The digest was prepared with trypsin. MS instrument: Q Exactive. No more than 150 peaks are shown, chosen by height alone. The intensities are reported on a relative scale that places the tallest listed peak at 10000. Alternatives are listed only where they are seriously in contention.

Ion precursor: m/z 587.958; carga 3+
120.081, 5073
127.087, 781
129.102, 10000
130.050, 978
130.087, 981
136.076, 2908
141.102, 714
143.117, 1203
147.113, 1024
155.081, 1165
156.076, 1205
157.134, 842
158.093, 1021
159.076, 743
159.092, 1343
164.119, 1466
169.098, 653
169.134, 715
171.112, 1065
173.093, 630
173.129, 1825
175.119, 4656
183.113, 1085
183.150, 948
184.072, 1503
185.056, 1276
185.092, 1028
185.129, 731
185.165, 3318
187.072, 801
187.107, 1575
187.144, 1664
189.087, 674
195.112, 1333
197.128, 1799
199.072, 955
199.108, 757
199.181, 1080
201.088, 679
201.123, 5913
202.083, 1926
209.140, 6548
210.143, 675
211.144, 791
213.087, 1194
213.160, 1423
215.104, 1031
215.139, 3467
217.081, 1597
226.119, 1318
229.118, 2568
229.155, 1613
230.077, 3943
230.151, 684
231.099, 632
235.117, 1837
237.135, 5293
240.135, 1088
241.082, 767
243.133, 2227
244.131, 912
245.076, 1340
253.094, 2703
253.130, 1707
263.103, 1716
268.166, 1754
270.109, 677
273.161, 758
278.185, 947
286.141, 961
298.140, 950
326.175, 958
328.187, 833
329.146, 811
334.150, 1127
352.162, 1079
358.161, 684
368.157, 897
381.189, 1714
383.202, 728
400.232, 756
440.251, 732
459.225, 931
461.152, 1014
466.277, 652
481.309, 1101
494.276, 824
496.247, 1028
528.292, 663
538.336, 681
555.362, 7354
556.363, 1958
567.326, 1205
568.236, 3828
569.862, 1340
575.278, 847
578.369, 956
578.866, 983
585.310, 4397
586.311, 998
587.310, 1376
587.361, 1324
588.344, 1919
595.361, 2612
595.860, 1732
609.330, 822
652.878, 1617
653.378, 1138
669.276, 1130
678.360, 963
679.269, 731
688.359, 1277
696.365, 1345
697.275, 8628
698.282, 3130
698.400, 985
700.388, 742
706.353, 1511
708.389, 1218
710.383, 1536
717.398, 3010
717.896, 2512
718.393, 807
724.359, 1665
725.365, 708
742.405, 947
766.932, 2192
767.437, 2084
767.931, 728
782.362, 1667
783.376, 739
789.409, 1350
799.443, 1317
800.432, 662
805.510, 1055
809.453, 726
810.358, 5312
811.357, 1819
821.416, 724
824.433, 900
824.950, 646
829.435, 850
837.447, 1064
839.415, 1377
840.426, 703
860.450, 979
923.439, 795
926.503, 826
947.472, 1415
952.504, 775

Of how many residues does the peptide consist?
Length: 15 residues.

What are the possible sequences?
HVDTDELLETLKDHP (prob. 0.99)

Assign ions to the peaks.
{"697.275": "b6", "209.140": "a2", "810.358": "b7", "237.135": "b2", "568.236": "b5", "698.282": "b6 M+1", "235.117": "y2-18", "811.357": "b7 M+1", "381.189": "internal KDH", "253.130": "y2", "782.362": "a7", "710.383": "y6", "839.415": "y7", "334.150": "b3-18", "352.162": "b3", "496.247": "y4", "461.152": "internal DTDE", "368.157": "y3", "609.330": "y5", "923.439": "b8", "952.504": "y8", "679.269": "b6-18", "821.416": "y7-18", "840.426": "y7 M+1", "358.161": "internal DEL", "210.143": "a2 M+1"}

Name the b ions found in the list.
b2, b3, b5, b6, b7 and b8.

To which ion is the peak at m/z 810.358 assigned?
For m/z 810.358, the assignment is b7: the first 7 residues (HVDTDEL), charge 1+.

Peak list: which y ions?
y2, y3, y4, y5, y6, y7 and y8.

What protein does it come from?
Glutamate decarboxylase (CC77DRAFT_973065, A0A177D9A4, Alternaria alternata), residues 7 to 21 (shared; other genes: 1).